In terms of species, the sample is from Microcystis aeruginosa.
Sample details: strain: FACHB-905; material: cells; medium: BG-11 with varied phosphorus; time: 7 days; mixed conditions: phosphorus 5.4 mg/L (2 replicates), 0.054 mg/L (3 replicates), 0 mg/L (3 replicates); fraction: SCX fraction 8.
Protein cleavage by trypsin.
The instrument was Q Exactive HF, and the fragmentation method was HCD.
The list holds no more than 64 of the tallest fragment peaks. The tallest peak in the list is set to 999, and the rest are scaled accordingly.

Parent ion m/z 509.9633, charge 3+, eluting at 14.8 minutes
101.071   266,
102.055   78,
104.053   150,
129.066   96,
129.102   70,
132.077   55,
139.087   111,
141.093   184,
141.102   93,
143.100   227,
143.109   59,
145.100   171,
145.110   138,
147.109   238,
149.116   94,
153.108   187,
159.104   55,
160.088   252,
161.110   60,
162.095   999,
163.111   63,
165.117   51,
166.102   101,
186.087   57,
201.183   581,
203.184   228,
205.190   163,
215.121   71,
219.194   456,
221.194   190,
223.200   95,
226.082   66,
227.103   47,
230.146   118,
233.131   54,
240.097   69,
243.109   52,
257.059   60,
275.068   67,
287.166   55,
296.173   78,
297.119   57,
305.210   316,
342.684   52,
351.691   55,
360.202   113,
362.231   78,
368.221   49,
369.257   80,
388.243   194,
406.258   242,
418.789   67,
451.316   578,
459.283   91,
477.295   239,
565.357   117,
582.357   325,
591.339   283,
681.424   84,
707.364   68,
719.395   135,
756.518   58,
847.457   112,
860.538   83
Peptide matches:
1) (itraq8)-TANQQVMK(itraq8), probability 0.99
Mods: an iTRAQ 8-plex tag on the N-terminus and an iTRAQ 8-plex tag on K8
Molecular formula: C51[13C]14H114N18[15N]2O19S
Error: -1.3 ppm
Share of listed intensity explained: 29%
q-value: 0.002
Protein match: Large ribosomal subunit protein bL20 (rplT, B0JSJ8)
Ion assignments: 101.071 immonium Q; 104.053 immonium M; 305.210 tag ion; 406.258 b1; 451.316 y1; 459.283 b2-H2O; 477.295 b2; 582.357 y2; 591.339 b3; 681.424 y3; 719.395 b4; 847.457 b5